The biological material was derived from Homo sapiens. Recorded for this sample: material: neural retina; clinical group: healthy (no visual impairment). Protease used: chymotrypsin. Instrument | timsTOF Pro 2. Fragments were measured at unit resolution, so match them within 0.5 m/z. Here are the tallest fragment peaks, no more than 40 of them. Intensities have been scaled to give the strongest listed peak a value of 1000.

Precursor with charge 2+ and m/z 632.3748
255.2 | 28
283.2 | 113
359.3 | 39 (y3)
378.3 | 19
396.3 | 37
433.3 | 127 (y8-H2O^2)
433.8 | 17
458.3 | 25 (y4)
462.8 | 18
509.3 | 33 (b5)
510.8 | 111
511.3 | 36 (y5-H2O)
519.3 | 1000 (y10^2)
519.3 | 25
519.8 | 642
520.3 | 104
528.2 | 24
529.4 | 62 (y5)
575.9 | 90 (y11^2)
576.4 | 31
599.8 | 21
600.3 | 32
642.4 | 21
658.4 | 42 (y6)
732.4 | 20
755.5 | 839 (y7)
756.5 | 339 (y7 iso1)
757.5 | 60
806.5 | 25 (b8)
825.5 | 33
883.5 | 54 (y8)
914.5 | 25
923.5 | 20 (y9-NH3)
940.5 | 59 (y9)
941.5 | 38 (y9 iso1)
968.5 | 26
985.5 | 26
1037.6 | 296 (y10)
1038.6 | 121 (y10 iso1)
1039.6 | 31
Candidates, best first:
1. LLPGQPEAVARL (99%)
Modifications: none; Theoretical neutral mass: 1262.7347 Da; Precursor error: +0.3 ppm; Source protein: Glutathione synthetase (GSS, P48637); Measured neutral mass: 1262.735 Da; Specificity: one end was not made by the enzyme